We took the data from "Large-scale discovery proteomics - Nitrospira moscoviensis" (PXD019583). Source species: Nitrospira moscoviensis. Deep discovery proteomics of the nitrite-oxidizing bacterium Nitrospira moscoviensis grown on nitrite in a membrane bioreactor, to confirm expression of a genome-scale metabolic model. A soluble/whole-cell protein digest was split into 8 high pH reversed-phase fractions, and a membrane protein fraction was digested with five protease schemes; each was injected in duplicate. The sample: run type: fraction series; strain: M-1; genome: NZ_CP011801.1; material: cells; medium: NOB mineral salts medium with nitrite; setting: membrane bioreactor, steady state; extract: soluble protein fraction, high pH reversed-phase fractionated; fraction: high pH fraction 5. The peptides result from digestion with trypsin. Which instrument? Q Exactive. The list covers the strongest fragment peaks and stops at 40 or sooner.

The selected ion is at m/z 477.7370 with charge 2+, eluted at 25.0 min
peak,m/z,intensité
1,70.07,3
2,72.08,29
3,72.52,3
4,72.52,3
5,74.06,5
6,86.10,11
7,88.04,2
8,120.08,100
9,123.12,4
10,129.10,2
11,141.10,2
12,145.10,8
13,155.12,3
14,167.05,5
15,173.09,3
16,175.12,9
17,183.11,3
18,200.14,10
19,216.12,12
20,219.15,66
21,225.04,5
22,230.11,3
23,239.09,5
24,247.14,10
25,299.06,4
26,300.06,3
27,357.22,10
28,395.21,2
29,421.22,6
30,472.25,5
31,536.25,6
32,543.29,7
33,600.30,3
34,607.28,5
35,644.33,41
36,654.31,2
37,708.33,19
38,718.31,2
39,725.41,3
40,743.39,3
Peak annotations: y1+ +R = 175.12; y3+ +M(+15.99)V = 421.22; y4+ +D = 536.25; y5+ +A = 607.28; y6+ +T = 708.33; b2+ +FV = 247.14; y3-CH4SO+ = 357.22; y4-CH4SO+ = 472.25; y5-CH4SO+ = 543.29; y6-CH4SO+ = 644.33; a2+ = 219.15; int TA-CO = 145.10; int TA = 173.09; immonium V = 72.08; immonium T = 74.06; immonium D = 88.04; immonium F = 120.08
Candidate sequences:
* FVTADM(+15.99)VR, 99%
Formula: C41H67N11O13S
Precursor error: -4.8 ppm
Intensity explained: 78%
Cleavages seen: 5 of 7
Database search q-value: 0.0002
Source protein: Bifunctional protein FolD (folD, A0A0K2G8C4)
Residues: 215-222
Taxon: Nitrospira moscoviensis
Residues whose order the peaks leave open: F1-V2, M6-V7